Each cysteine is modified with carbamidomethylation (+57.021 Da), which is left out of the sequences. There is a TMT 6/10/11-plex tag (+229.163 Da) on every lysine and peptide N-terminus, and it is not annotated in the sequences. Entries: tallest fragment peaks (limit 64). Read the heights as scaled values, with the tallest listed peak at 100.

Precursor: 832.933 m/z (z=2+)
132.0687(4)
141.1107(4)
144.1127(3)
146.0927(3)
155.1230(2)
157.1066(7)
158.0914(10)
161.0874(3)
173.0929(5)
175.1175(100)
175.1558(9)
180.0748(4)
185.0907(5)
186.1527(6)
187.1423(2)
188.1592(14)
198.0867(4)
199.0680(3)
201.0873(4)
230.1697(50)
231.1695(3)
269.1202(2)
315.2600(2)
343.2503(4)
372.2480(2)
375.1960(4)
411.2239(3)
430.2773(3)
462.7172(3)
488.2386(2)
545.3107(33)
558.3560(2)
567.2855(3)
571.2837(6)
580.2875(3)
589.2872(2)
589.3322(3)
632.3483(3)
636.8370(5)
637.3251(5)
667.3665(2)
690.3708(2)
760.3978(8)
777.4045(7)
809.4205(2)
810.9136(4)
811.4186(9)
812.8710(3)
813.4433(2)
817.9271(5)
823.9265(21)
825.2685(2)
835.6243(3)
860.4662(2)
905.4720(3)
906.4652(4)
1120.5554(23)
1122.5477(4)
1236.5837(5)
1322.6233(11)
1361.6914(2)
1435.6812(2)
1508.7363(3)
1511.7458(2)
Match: LSDSQQSTTLAER - near certain
PTMs: only the fixed ones
Chemical formula: C65[13C]4H118N19[15N]O27
Backbone bonds with an ion: 11 of 12
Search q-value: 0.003
Residues the ladder does not order: T9-L10
Fragment annotation:
157.1066 → y1-H2O
158.0914 → y1-NH3
175.1175 → y1
201.0873 → int. AE
230.1697 → tag ion
315.2600 → a1
343.2503 → b1
375.1960 → y3
430.2773 → b2
545.3107 → b3
589.3322 → y5
632.3483 → b4
690.3708 → y6
760.3978 → b5
777.4045 → y7
823.9265 → precursor-H2O^2
905.4720 → y8
1120.5554 → y10
1322.6233 → y12
1361.6914 → b11

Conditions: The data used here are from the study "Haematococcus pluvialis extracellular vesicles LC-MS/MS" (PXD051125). EVs isolated from culture medium; proteins extracted with an exosome protein kit, reduced with DTT, alkylated with iodoacetamide, trypsin digested, C18 desalted, TMT labelled, HPLC fractionated, LC-MS/MS, MaxQuant. The enzyme used for digestion was trypsin.